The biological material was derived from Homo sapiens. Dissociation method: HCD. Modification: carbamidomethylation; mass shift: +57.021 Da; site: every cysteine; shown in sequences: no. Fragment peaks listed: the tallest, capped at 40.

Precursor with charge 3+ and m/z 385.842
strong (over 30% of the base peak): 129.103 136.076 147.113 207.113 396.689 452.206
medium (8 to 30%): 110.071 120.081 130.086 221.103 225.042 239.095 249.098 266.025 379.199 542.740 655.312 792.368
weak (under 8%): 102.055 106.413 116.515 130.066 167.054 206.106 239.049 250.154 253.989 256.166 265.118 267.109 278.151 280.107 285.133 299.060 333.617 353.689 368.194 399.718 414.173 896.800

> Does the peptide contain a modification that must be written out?
None to report.

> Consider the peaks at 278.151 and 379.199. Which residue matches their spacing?
The residue mass of threonine (T) is 101.048, which matches the gap of 101.048.

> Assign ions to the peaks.
147.113: y1+; 278.151: y2+; 379.199: y3+; 655.312: y5+; 792.368: y6+; 396.689: y6++; 542.740: y8++; 129.103: y1-H2O+; 130.086: y1-NH3+; 452.206: y7-H2O++; 207.113: a2+; 249.098: internal-EH-H2O; 267.109: internal-EH; 285.133: internal-HF; 414.173: internal-EHF; 102.055: Imm-E; 110.071: Imm-H; 120.081: Imm-F; 136.076: Imm-Y

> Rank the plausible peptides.
AYEHFETMK
ID confidence: secure
Not ruled out: none in contention

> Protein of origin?
Vinculin (VCL, P18206), residues 691 to 699.

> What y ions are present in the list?
y1, y2, y3, y5, y6 and y8.

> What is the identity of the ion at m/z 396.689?
At m/z 396.689 the ion is y6++, which denotes the last 6 residues (HFETMK), charge 2+.